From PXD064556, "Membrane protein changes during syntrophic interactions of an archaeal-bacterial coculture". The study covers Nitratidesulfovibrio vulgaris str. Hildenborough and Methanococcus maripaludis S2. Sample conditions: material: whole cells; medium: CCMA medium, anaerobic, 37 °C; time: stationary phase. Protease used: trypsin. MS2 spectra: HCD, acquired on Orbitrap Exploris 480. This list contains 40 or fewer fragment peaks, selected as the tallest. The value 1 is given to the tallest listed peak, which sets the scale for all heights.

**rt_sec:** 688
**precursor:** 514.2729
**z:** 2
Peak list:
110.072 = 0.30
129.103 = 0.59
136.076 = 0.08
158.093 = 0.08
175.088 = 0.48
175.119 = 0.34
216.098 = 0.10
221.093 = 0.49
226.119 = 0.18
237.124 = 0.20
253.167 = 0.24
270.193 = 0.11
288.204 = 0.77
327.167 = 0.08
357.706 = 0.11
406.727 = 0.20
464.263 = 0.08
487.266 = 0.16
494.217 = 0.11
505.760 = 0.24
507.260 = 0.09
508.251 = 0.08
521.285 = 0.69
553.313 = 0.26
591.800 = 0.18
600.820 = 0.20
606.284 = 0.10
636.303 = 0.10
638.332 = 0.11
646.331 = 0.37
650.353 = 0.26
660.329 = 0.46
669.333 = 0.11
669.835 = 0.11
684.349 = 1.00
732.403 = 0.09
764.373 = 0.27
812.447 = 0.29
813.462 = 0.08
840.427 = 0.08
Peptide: TNKYGAAFR
Confidence: 99%
Modifications: none | Chemical formula: C46H70N14O13 | Monoisotopic mass: 1026.5247 Da | Intensity explained: 33% | Cleavages seen: 5 of 8 | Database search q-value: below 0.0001 | Species: Nitratidesulfovibrio vulgaris | Stretches of unproven order: T1-N2, A6-F8
Explained peaks: {"136.08": "immonium Y", "158.09": "y1-NH3", "175.12": "y1", "216.10": "b2", "327.17": "b3-NH3", "406.73": "y7++", "464.26": "y4", "505.76": "precursor-NH3++", "507.26": "b4", "521.29": "y5", "684.35": "y6", "812.45": "y7"}